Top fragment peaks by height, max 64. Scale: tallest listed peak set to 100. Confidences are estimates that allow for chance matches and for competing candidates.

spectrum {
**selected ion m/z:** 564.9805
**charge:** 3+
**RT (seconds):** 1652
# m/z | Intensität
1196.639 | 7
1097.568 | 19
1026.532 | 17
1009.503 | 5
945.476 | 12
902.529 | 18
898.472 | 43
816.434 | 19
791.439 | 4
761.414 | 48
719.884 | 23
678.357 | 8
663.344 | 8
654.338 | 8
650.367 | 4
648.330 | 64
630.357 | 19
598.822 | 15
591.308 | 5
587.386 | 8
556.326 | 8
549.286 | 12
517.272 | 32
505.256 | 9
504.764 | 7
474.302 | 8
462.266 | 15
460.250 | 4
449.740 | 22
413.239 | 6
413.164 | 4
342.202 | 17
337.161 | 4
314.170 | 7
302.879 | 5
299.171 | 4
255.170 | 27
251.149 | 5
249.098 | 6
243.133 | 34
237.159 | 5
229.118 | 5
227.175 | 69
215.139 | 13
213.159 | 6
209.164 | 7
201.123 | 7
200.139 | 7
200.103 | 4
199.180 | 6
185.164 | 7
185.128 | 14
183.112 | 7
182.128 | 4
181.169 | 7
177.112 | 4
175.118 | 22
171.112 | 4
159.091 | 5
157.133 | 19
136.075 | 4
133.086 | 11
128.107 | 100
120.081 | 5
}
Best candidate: [Acetyl]-LVLEVAQHLGESTVR
Confidence in the match: uncertain, 60%
Runners-up: nothing close
Marked peaks: y1 at 175.118, y4 at 462.266, y5 at 591.308, y6 at 648.330, y7 at 761.414, y8 at 898.472, y8^2 at 449.740, y9 at 1026.532, y10 at 1097.568, y10^2 at 549.286, y11 at 1196.639, y11^2 at 598.822, y12^2 at 663.344, y13^2 at 719.884, b2 at 255.170, y9-NH3 at 1009.503, y9-H2O^2 at 504.764, y9-NH3^2 at 505.256, y12-H2O^2 at 654.338, b2-H2O at 237.159, a1 at 128.107, a2 at 227.175, int(VA) at 171.112, int(TV-H2O) at 183.112, int(VL-CO) at 185.164, int(AQ) at 200.103, int(TV) at 201.123, int(VL) at 213.159, int(LE-CO) at 215.139, int(EV) at 229.118, int(LE) at 243.133, int(HL) at 251.149, int(VAQ) at 299.171, int(AQH) at 337.161, int(VLE) at 342.202, int(LEVA) at 413.239

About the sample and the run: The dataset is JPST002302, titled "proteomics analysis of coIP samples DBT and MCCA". Material from Mus musculus was analysed. The sample: treatment: anti-MCCA antibody pull-down. The protease used was trypsin. The peptide ions were fragmented by HCD; the mass spectrometer was Q Exactive.